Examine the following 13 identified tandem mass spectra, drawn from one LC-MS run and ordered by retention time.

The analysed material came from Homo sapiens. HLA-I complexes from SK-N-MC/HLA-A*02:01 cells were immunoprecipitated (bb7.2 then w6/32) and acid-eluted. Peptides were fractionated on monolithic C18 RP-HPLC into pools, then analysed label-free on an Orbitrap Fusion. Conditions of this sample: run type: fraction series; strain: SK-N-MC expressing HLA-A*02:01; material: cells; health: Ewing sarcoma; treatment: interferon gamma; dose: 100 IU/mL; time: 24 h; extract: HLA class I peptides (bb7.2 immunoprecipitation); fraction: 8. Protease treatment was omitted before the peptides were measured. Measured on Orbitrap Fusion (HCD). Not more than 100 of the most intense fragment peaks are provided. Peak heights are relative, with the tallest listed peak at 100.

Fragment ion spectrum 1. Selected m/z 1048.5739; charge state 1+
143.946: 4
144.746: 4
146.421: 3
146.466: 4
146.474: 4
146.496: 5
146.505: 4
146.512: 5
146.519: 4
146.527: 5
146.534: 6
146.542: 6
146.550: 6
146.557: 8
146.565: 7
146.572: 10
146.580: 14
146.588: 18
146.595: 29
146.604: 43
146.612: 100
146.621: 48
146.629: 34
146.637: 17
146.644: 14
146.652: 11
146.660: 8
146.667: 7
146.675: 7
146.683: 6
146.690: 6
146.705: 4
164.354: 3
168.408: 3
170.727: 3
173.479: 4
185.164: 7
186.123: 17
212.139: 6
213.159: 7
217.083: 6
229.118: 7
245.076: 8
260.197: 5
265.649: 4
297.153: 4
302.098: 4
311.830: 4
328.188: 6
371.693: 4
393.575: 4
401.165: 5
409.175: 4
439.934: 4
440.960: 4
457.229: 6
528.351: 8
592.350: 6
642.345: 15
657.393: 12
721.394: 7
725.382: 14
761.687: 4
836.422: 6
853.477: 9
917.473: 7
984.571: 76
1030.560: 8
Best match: VLDEGKM(ox)KL (highly likely)
Chemical formula: C45H81N11O15S; Theoretical neutral mass: 1047.5634 Da; Organism: Homo sapiens
Ion assignments: y2+ 260.197; y5+ 592.350; y6+ 721.394; y7+ 836.422; b2+ 213.159; b3+ 328.188; b4+ 457.229; b6+ 642.345; b8+ 917.473; y5-CH4SO+ 528.351; y6-CH4SO+ 657.393; b7-CH4SO+ 725.382; b8-CH4SO+ 853.477; a2+ 185.164; p-CH4SO+ 984.571; p-H2O+ 1030.560

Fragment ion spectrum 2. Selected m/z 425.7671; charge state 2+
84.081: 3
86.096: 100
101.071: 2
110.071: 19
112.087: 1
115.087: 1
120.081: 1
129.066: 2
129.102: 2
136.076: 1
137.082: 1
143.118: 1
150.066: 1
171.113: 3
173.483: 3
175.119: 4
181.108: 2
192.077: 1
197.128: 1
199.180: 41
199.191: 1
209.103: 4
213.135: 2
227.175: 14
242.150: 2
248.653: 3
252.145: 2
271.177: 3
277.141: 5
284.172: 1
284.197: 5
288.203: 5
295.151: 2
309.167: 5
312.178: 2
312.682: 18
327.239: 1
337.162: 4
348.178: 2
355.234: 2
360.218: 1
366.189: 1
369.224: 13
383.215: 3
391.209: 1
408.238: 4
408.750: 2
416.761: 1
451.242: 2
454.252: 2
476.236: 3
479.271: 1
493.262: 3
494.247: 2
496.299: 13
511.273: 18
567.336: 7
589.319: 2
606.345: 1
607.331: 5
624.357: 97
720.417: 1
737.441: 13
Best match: LLGAAHRL (almost certain)
Chemical formula: C38H67N13O9; Theoretical neutral mass: 849.5185 Da; Organism: Homo sapiens
Ion assignments: y2+ 288.203; y4+ 496.299; y4++ 248.653; y5+ 567.336; y5++ 284.172; y6+ 624.357; y6++ 312.682; y7+ 737.441; y7++ 369.224; b2+ 227.175; b3+ 284.197; b4+ 355.234; b7++ 360.218; y2-NH3+ 271.177; y3-NH3+ 408.238; y4-NH3+ 479.271; y6-NH3+ 607.331; y7-NH3+ 720.417; a2+ 199.180; a4+ 327.239; p-H2O++ 416.761; int. GA-CO 101.071; int. GA 129.066; int. LG-CO 143.118; int. LG 171.113; int. AH-CO 181.108; int. AH 209.103; int. LGA 242.150; int. GAAH 337.162; L/I immonium 86.096; H immonium 110.071; R-NH3 immonium 112.087

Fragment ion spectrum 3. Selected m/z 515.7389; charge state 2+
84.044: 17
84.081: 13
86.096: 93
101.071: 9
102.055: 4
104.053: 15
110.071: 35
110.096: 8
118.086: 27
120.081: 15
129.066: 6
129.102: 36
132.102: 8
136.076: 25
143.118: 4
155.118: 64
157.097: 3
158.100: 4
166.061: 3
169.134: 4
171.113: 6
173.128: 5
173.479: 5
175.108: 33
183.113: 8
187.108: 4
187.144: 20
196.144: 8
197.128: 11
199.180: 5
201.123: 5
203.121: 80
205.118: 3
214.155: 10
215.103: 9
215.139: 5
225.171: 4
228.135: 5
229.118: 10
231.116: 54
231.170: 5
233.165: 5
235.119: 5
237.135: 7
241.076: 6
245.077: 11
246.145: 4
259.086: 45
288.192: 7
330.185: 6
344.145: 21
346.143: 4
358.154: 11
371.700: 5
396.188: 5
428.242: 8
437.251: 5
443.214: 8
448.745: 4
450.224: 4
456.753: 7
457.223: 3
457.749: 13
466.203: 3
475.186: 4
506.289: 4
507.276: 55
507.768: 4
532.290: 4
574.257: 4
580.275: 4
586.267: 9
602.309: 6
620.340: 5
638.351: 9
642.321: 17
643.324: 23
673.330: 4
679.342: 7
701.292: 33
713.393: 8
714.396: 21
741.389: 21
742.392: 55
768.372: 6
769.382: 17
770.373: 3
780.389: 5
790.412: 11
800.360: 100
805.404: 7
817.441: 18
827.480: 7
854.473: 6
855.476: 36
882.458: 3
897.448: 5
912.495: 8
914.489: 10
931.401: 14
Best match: VMVDEVVHC (almost certain)
Chemical formula: C43H71N11O14S2; Theoretical neutral mass: 1029.4623 Da
Ion assignments: y2+ 259.086; y3+ 358.154; y4+ 457.223; y4++ 229.118; y5+ 586.267; y6+ 701.292; y7+ 800.360; y8+ 931.401; y8++ 466.203; b2+ 231.116; b3+ 330.185; b5+ 574.257; y2-H2O+ 241.076; a2+ 203.121; int. VDE 344.145; int. MVD 346.143; int. VDEV 443.214; int. MVDE 475.186; E-H2O immonium 84.044; E immonium 102.055; M immonium 104.053; H immonium 110.071

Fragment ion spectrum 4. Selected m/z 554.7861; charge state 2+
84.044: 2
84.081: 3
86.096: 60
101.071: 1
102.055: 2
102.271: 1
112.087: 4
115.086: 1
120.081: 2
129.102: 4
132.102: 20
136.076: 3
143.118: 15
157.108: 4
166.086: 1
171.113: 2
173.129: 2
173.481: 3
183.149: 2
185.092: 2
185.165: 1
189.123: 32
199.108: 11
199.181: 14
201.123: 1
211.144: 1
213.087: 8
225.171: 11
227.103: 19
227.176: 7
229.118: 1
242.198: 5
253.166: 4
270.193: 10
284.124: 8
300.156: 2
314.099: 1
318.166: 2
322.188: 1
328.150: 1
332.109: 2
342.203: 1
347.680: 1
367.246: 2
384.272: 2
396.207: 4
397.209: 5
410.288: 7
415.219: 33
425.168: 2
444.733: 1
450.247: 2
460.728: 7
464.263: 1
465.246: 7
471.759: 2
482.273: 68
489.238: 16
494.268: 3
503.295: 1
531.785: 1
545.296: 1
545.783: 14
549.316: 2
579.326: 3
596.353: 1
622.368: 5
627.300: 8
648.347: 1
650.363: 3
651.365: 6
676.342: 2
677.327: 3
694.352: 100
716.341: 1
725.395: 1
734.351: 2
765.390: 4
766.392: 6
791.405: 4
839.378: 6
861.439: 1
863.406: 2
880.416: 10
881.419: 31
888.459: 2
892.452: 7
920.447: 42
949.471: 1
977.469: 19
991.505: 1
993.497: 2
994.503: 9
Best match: RLPDPDPEGL (almost certain)
Chemical formula: C48H77N13O17; Theoretical neutral mass: 1107.5560 Da; Organism: Homo sapiens
Ion assignments: y1+ 132.102; y2+ 189.123; y3+ 318.166; y4+ 415.219; y6+ 627.300; y8+ 839.378; b2+ 270.193; b3+ 367.246; b4+ 482.273; b5+ 579.326; b6+ 694.352; b6++ 347.680; b7+ 791.405; b7++ 396.207; b8+ 920.447; b8++ 460.728; b9+ 977.469; b9++ 489.238; y2-H2O+ 171.113; y3-H2O+ 300.156; y4-H2O+ 397.209; b2-NH3+ 253.166; b4-H2O+ 464.263; b4-NH3+ 465.246; b6-H2O+ 676.342; b6-NH3+ 677.327; a2+ 242.198; a8+ 892.452; a9+ 949.471; p-H2O++ 545.783; int. LP-CO 183.149; int. PD-CO 185.092; int. PE-CO 199.108; int. LP 211.144; int. PD 213.087; int. PE 227.103; int. PEG 284.124; int. PDPD 425.168; E-H2O immonium 84.044; L/I immonium 86.096; E immonium 102.055; R-NH3 immonium 112.087
Probable co-eluting peptide: ILDDTVQRF, 2+, precursor 553.80. Ions: y1+ 166.086; b2+ 227.176; y2+ 322.188; b3+ 342.203; y3+ 450.247; y4+ 549.316; y5+ 650.363; y6+ 765.390; y7+ 880.416; y8+ 993.497

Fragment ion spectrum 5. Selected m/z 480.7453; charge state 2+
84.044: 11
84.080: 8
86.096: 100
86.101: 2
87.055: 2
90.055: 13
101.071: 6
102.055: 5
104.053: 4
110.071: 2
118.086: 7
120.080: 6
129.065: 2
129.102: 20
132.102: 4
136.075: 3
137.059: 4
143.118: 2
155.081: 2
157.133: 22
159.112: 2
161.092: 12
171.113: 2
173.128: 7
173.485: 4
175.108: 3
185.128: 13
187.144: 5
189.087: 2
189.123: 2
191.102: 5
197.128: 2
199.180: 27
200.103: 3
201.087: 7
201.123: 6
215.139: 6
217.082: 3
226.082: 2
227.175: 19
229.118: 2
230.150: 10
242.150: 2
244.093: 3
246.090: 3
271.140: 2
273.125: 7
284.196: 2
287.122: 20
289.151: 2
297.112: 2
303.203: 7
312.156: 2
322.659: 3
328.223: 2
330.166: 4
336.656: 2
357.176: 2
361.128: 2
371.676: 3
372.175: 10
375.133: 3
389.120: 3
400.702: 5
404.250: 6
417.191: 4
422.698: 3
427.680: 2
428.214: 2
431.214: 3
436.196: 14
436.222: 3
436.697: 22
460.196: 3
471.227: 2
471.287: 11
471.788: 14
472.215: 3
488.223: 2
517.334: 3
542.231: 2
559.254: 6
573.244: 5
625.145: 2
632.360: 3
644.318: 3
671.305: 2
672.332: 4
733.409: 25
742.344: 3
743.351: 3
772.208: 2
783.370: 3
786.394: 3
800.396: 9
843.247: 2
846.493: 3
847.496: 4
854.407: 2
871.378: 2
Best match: ALMNEIQAA (almost certain)
Chemical formula: C40H69N11O14S; Theoretical neutral mass: 959.4746 Da; Organism: Homo sapiens
Ion assignments: y1+ 90.055; y2+ 161.092; y3+ 289.151; b2+ 185.128; b5+ 559.254; b6+ 672.332; b7+ 800.396; y3-H2O+ 271.140; b5-NH3+ 542.231; b7-NH3+ 783.370; b8-NH3+ 854.407; a2+ 157.133; int. NEI 357.176; int. MNE 375.133; E-H2O immonium 84.044; L/I immonium 86.096; N immonium 87.055; Q immonium 101.071; E immonium 102.055; M immonium 104.053
Probable co-eluting peptide: ILTDITKGV, 2+, precursor 480.29. Ions: y1+ 118.086; y2+ 175.108; b2+ 227.175; y3+ 303.203; b3+ 328.223; y4+ 404.250; y5+ 517.334; y6+ 632.360; y7+ 733.409; y8+ 846.493

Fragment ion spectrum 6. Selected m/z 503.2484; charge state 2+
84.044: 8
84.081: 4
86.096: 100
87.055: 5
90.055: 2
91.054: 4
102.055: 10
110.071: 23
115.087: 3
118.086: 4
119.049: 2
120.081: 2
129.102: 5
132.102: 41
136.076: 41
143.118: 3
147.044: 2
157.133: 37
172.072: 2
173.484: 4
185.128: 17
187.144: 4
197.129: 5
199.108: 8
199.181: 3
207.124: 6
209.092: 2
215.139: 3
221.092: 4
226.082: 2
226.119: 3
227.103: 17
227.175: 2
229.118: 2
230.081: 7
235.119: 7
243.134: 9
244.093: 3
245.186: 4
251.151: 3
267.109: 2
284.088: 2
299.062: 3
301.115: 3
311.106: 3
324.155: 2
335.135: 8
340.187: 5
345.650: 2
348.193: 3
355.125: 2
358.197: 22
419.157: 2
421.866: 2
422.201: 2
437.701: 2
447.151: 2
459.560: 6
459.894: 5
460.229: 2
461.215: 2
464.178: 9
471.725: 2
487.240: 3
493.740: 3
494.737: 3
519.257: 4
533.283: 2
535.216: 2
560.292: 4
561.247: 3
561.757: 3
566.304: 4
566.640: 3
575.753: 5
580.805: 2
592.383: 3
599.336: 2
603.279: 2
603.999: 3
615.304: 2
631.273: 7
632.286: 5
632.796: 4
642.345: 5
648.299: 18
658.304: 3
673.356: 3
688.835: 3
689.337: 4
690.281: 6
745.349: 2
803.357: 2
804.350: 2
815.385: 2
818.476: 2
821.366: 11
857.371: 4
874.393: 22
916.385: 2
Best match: AIYGNEPEI (almost certain)
Chemical formula: C45H68N10O16; Theoretical neutral mass: 1004.4815 Da; Organism: Homo sapiens
Ion assignments: y1+ 132.102; y3+ 358.197; y4+ 487.240; y6+ 658.304; y7+ 821.366; b2+ 185.128; b3+ 348.193; b5+ 519.257; b6+ 648.299; b7+ 745.349; b8+ 874.393; y2-H2O+ 243.134; y3-H2O+ 340.187; y7-H2O+ 803.357; b6-NH3+ 631.273; b8-NH3+ 857.371; a2+ 157.133; p-NH3++ 494.737; int. GN 172.072; int. EP-CO 199.108; int. EP-H2O 209.092; int. YG 221.092; int. NE-H2O 226.082; int. EP 227.103; int. NE 244.093; int. GNE 301.115; int. YGN 335.135; int. YGNE 464.178; E-H2O immonium 84.044; L/I immonium 86.096; N immonium 87.055; E immonium 102.055; Y immonium 136.076
Probable co-eluting peptide: YM(ox)IHEPEPHILL, 3+, precursor 503.26. Ions: y2+ 245.186; b2+ 311.106; b4+ 561.247; y5+ 592.383; y7+ 818.476; b7+ 916.385

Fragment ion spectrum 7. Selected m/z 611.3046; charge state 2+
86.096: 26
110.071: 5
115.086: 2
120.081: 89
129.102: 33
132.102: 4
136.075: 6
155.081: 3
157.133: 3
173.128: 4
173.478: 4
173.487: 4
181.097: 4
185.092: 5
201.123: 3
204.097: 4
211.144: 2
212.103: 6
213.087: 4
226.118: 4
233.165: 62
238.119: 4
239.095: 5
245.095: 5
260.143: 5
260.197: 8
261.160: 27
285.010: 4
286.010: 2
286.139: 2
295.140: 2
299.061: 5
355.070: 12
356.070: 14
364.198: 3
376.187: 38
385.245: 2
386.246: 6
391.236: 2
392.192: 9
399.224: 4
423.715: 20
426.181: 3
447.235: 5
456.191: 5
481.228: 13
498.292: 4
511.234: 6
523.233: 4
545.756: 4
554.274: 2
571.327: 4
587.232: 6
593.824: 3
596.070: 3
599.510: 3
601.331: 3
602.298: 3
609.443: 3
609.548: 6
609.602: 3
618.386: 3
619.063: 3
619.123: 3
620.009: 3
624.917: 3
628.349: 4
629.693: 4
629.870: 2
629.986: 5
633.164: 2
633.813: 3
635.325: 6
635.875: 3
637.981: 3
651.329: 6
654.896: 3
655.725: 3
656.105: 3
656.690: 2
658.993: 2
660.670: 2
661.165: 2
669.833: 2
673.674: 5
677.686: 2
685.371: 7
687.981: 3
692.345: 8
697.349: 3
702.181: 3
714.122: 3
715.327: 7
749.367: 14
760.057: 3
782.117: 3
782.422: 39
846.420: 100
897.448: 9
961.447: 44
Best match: FLDPGGPM(ox)MKL (highly likely); FLDPGGPMM(ox)KL (less likely)
Chemical formula: C55H88N12O15S2; Theoretical neutral mass: 1220.5934 Da; Organism: Homo sapiens
Ion assignments (first sequence): y1+ 132.102; y2+ 260.197; y3+ 391.236; y5+ 635.325; y6+ 692.345; y7+ 749.367; y8+ 846.420; y8++ 423.715; y9+ 961.447; y9++ 481.228; b2+ 261.160; b3+ 376.187; b10++ 545.756; y5-CH4SO+ 571.327; y6-CH4SO+ 628.349; y7-CH4SO+ 685.371; y8-CH4SO+ 782.422; y9-CH4SO+ 897.448; a2+ 233.165; p-H2O++ 602.298; int. PG 155.081; int. DP-CO 185.092; int. PGG 212.103; int. DP 213.087; int. PM(ox) 245.095; int. MK 260.143; int. PGGPM(ox) 456.191; int. PGGPM(ox)M 587.232; L/I immonium 86.096; F immonium 120.081

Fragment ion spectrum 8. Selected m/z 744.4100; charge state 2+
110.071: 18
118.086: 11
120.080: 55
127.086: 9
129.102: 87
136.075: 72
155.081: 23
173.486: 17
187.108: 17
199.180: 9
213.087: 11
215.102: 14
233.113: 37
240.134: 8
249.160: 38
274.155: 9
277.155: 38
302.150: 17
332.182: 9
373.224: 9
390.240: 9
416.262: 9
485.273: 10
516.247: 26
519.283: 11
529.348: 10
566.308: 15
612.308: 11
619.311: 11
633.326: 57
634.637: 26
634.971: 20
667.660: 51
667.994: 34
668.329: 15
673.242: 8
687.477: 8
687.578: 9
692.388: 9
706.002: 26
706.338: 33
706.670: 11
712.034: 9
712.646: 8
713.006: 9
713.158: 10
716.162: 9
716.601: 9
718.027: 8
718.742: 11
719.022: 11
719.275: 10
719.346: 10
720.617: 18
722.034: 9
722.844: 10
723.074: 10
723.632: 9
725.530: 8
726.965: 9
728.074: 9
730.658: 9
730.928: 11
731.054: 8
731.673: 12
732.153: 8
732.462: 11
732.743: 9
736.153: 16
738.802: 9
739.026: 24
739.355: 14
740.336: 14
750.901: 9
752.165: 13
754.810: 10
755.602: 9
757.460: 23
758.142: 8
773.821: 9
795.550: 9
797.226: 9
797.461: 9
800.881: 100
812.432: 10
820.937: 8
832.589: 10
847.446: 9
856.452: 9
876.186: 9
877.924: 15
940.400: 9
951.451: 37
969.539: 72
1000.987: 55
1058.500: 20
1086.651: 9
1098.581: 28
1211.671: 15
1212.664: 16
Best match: YLIEPDVELQRI (almost certain)
Chemical formula: C68H110N16O21; Theoretical neutral mass: 1486.8031 Da; Organism: Homo sapiens
Ion assignments: y3+ 416.262; y4+ 529.348; y6+ 757.460; y8+ 969.539; y8++ 485.273; y9+ 1098.581; y10+ 1211.671; b2+ 277.155; b3+ 390.240; b4+ 519.283; a2+ 249.160; Y immonium 136.075; y10+ 13C 1212.664

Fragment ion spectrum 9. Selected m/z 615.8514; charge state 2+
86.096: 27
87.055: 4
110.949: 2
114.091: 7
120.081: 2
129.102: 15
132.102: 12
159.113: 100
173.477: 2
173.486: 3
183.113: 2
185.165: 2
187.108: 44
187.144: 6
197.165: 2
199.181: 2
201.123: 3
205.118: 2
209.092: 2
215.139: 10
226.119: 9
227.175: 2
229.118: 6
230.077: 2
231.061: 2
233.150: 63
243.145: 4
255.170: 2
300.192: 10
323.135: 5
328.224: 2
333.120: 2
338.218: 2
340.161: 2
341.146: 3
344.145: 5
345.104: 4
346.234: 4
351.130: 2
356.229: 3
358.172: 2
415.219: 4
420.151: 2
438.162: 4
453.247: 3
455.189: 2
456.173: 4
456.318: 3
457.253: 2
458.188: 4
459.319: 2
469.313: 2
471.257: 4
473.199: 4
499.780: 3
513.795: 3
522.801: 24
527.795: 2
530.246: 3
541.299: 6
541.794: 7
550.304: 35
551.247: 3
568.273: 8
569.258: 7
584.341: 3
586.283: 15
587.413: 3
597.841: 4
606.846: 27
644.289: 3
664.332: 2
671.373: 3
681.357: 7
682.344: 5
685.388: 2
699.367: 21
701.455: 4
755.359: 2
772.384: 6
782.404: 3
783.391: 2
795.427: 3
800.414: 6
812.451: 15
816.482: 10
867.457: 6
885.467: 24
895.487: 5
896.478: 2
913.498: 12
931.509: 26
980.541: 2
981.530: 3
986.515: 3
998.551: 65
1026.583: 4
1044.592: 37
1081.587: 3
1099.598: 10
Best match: SVLDDNKLLTL (almost certain)
Chemical formula: C54H95N13O19; Theoretical neutral mass: 1229.6867 Da; Organism: Homo sapiens
Ion assignments: y1+ 132.102; y2+ 233.150; y3+ 346.234; y4+ 459.319; y5+ 587.413; y6+ 701.455; y7+ 816.482; y8+ 931.509; y9+ 1044.592; y9++ 522.801; b2+ 187.108; b3+ 300.192; b4+ 415.219; b5+ 530.246; b6+ 644.289; b7+ 772.384; b8+ 885.467; b9+ 998.551; b9++ 499.780; b10+ 1099.598; b10++ 550.304; y1-H2O+ 114.091; y2-H2O+ 215.139; y3-H2O+ 328.224; y8-H2O+ 913.498; y8-H2O++ 457.253; y9-H2O+ 1026.583; y9-H2O++ 513.795; b7-NH3+ 755.359; b8-H2O+ 867.457; b9-H2O+ 980.541; b9-NH3+ 981.530; b10-H2O+ 1081.587; b10-H2O++ 541.299; b10-NH3++ 541.794; a2+ 159.113; p-H2O++ 606.846; int. LL-CO 199.181; int. LD-CO 201.123; int. LL 227.175; int. LD 229.118; int. DN 230.077; int. DD 231.061; int. NK 243.145; int. LDD 344.145; int. DDN 345.104; int. NKL 356.229; int. DNK 358.172; int. KLLT 456.318; int. LDDN 458.188; int. NKLL 469.313; int. DNKL 471.257; int. DDNK 473.199; L/I immonium 86.096; N immonium 87.055

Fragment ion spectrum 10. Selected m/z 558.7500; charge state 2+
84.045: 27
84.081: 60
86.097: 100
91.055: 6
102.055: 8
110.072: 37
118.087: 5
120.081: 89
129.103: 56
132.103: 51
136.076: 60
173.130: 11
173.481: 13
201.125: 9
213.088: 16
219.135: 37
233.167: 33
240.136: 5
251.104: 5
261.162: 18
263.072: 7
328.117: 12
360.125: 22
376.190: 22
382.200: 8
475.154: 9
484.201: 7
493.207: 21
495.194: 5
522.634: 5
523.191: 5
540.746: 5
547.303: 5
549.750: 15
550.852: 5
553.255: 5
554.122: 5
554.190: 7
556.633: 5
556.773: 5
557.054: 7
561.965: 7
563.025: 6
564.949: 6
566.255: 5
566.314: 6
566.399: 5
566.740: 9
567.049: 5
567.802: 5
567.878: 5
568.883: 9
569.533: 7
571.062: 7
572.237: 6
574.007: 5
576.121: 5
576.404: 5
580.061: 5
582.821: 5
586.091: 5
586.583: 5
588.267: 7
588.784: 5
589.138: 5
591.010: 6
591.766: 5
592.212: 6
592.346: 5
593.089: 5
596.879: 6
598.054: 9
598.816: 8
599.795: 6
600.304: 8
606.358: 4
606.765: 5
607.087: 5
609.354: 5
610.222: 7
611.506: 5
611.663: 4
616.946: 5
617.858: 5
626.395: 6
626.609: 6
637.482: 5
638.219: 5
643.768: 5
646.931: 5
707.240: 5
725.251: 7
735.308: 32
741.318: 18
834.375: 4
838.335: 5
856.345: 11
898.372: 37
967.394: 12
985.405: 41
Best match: FLDPDM(ox)YSL (almost certain)
Chemical formula: C51H73N9O17S; Theoretical neutral mass: 1115.4845 Da; Organism: Homo sapiens
Ion assignments: y1+ 132.103; y2+ 219.135; y3+ 382.200; y6+ 741.318; y7+ 856.345; b2+ 261.162; b3+ 376.190; b5+ 588.267; b6+ 735.308; b7+ 898.372; b8+ 985.405; y2-H2O+ 201.125; y7-H2O+ 838.335; b7-CH4SO+ 834.375; b8-H2O+ 967.394; a2+ 233.167; p-H2O++ 549.750; int. DP 213.088; int. YS 251.104; int. DM(ox) 263.072; int. DPD 328.117; int. PDM(ox) 360.125; int. DPDM(ox) 475.154; int. PDM(ox)Y 523.191; int. PDM(ox)YS 610.222; L/I immonium 86.097; F immonium 120.081; Y immonium 136.076

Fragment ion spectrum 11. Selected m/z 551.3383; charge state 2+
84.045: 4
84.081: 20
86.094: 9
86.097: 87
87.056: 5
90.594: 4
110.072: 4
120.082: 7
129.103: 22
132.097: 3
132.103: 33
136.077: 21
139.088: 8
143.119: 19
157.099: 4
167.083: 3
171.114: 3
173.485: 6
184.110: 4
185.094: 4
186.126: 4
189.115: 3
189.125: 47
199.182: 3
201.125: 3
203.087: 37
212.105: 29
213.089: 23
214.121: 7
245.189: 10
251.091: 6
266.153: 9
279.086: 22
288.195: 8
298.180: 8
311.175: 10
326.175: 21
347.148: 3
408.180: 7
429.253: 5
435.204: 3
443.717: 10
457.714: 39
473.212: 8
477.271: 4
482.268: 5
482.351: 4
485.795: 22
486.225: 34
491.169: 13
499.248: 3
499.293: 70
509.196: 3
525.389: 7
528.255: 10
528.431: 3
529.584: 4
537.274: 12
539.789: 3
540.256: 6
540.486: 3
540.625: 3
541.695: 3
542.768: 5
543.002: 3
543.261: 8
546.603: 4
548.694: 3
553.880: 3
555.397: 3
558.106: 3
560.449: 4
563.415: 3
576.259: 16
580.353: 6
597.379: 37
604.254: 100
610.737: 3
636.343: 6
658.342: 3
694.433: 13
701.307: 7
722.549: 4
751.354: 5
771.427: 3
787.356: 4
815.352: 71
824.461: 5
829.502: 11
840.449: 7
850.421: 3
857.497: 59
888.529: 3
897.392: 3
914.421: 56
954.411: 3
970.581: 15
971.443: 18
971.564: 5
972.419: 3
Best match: RLVLDPYLL (almost certain)
Chemical formula: C53H88N12O13; Theoretical neutral mass: 1100.6594 Da; Organism: Homo sapiens
Ion assignments: y1+ 132.103; y2+ 245.189; b4+ 482.351; b5+ 597.379; b6+ 694.433; b7+ 857.497; b7++ 429.253; b8+ 970.581; b8++ 485.795; b5-NH3+ 580.353; a7+ 829.502; int. LDP 326.175; L/I immonium 86.097; Y immonium 136.077
Probable co-eluting peptide: M(ox)MPDLPNVGL, 2+, precursor 551.77. Ions: y2+ 189.125; b2+ 279.086; y3+ 288.195; b4+ 491.169; y5+ 499.293; b5+ 604.254; b6+ 701.307; b7+ 815.352; y8+ 824.461; b8+ 914.421; b9+ 971.443

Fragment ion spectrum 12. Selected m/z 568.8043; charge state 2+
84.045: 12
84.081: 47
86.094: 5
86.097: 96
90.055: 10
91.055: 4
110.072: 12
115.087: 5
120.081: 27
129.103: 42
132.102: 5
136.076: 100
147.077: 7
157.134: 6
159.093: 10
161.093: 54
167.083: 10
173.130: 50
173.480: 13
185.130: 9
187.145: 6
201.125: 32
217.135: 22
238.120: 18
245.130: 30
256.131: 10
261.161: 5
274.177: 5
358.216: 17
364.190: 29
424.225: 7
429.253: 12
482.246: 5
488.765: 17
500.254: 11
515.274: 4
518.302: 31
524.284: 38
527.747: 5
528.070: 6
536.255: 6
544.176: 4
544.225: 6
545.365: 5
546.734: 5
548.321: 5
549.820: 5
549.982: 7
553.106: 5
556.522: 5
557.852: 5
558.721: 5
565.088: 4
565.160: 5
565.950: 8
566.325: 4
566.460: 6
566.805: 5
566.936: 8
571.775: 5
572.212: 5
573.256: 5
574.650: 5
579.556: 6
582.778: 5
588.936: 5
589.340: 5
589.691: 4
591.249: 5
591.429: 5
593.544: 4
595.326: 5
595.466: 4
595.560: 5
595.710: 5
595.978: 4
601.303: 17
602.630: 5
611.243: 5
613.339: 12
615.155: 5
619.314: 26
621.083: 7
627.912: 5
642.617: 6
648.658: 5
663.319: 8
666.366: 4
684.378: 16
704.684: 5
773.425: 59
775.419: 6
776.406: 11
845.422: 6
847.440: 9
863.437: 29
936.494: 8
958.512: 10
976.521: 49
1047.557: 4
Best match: SLYPSAPFLAA (almost certain)
Chemical formula: C55H81N11O15; Theoretical neutral mass: 1135.5914 Da; Organism: Homo sapiens
Ion assignments: y1+ 90.055; y2+ 161.093; y3+ 274.177; y5+ 518.302; y6+ 589.340; y8+ 773.425; y9+ 936.494; b2+ 201.125; b3+ 364.190; b6+ 619.314; b8+ 863.437; b9+ 976.521; b10+ 1047.557; b6-H2O+ 601.303; b8-H2O+ 845.422; b9-H2O+ 958.512; a2+ 173.130; int. LA-CO 157.134; int. LA 185.130; int. PF-CO 217.135; int. PSA-H2O 238.120; int. PF 245.130; int. PSA 256.131; int. FL 261.161; int. PFL 358.216; int. APFL 429.253; int. PSAPF 500.254; int. PSAPFL 613.339; L/I immonium 86.097; F immonium 120.081; Y immonium 136.076

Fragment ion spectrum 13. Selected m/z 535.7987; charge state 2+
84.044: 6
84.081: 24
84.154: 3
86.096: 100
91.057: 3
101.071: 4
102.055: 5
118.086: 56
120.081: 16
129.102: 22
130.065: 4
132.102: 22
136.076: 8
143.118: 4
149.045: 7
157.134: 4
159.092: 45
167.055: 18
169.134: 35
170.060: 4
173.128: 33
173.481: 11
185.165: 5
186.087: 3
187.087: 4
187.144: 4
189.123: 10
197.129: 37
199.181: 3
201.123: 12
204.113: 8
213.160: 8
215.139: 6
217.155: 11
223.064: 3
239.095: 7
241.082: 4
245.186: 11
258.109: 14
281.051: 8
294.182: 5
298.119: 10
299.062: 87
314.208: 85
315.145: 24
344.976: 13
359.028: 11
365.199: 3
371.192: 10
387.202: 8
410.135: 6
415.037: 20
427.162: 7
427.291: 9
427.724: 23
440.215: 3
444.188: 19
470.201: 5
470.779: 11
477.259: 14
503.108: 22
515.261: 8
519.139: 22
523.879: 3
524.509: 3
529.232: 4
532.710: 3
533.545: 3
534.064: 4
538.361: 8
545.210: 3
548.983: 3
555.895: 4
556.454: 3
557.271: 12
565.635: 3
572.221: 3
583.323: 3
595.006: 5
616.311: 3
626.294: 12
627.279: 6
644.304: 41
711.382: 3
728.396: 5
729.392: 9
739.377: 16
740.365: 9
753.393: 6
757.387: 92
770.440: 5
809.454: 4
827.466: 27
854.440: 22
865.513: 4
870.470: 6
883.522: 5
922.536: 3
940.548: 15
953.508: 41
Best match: SLWQEIPVV (almost certain)
Chemical formula: C51H79N11O14; Theoretical neutral mass: 1069.5808 Da; Organism: Homo sapiens
Ion assignments: y1+ 118.086; y2+ 217.155; y3+ 314.208; y4+ 427.291; y7+ 870.470; b2+ 201.123; b3+ 387.202; b4+ 515.261; b5+ 644.304; b6+ 757.387; b7+ 854.440; b8+ 953.508; b5-H2O+ 626.294; b5-NH3+ 627.279; b6-H2O+ 739.377; b6-NH3+ 740.365; a2+ 173.128; a5+ 616.311; a6+ 729.392; int. PV-CO 169.134; int. PV 197.129; int. QE 258.109; int. WQ 315.145; int. QEI 371.192; int. WQE 444.188; int. LWQE 557.271; E-H2O immonium 84.044; L/I immonium 86.096; Q immonium 101.071; E immonium 102.055; W immonium 159.092